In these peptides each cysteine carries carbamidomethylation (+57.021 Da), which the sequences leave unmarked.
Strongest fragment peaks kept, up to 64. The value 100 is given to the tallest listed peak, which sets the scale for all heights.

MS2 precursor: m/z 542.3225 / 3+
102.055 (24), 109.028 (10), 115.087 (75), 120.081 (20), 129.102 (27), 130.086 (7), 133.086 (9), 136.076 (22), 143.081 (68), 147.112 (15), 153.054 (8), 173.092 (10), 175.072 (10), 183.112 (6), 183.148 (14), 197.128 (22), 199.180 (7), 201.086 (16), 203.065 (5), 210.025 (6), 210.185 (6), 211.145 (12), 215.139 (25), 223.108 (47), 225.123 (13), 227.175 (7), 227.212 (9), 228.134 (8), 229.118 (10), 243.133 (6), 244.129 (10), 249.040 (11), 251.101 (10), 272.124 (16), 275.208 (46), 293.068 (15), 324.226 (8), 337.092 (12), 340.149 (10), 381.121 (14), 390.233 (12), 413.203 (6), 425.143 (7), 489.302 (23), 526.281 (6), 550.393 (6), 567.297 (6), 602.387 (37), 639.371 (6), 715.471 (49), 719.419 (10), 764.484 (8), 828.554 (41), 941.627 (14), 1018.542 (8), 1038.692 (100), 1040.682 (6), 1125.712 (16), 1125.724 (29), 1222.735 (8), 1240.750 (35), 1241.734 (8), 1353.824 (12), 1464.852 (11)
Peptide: AAELDSPLLLLVDKK, probability 99%
PTMs: none
Molecular formula: C74H129N17O23
Precursor error: +0.6 ppm
Intensity explained: 69%
Measured neutral mass: 1623.946 Da
Residues whose order the peaks leave open: P7-L8
Fragment annotation:
102.055 24 immonium E
109.028 10 n/a
115.087 75 a2
120.081 20 n/a
129.102 27 y1-H2O
130.086 7 y1-NH3
133.086 9 n/a
136.076 22 n/a
143.081 68 b2
147.112 15 y1
153.054 8 n/a
173.092 10 internal-AE-CO
175.072 10 internal-DS-CO
183.112 6 n/a
183.148 14 internal-PL-CO
197.128 22 n/a
199.180 7 internal-LL-CO
201.086 16 internal-AE
203.065 5 internal-DS
210.025 6 n/a
210.185 6 n/a
211.145 12 internal-PL
215.139 25 internal-EL-CO
223.108 47 n/a
225.123 13 internal-EL-H2O
227.175 7 internal-LL
227.212 9 n/a
228.134 8 n/a
229.118 10 internal-LD
243.133 6 internal-EL
244.129 10 a3
249.040 11 n/a
251.101 10 n/a
272.124 16 b3
275.208 46 y2
293.068 15 n/a
324.226 8 internal-PLL
337.092 12 n/a
340.149 10 n/a
381.121 14 n/a
390.233 12 y3
413.203 6 internal-LDSP
425.143 7 n/a
489.302 23 y4
526.281 6 n/a
550.393 6 internal-PLLLL
567.297 6 n/a
602.387 37 y5
639.371 6 n/a
715.471 49 y6
719.419 10 n/a
764.484 8 n/a
828.554 41 y7
941.627 14 n/a
1018.542 8 n/a
1038.692 100 y9
1040.682 6 n/a
1125.712 16 n/a
1125.724 29 y10
1222.735 8 y11-H2O
1240.750 35 y11
1241.734 8 n/a
1353.824 12 y12
1464.852 11 n/a

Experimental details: The proteins were cleaved with trypsin. The software merged each recognised isotope cluster into one peak at charge 1.